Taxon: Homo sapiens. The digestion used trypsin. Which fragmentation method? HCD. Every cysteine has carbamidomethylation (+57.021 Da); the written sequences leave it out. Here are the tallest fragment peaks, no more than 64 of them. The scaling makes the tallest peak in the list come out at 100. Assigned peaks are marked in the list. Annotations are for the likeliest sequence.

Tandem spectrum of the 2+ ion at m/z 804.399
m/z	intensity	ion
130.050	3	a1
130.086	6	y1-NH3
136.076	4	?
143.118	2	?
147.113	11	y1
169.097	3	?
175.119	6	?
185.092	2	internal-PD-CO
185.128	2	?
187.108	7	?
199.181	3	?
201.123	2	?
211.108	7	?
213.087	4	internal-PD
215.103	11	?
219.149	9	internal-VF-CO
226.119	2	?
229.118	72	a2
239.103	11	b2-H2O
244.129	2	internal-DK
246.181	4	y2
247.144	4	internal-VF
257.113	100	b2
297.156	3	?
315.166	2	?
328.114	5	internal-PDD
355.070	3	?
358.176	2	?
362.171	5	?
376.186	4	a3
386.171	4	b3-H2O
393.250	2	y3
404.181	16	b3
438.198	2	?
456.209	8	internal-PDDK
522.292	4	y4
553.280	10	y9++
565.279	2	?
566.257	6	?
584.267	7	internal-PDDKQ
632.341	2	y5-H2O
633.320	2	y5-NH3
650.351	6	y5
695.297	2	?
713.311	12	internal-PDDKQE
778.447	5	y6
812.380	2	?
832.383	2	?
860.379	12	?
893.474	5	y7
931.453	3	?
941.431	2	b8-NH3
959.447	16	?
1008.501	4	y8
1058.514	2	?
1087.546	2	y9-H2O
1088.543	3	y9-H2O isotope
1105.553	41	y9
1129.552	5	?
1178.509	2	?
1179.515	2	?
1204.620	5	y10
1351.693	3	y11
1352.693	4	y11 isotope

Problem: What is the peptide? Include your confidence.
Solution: (ac)-DVFVPDDKQEFVK (prob. 0.99)

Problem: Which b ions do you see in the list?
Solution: b2 and b3.

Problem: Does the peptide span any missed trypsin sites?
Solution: Yes, 1; the enzyme did not cut after K8.

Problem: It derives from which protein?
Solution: Myosin-7 (MYH7, P12883), residues 36 to 48.

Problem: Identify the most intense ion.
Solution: Peak at m/z 257.113, assigned b2: the first 2 residues (DV), charge 1+.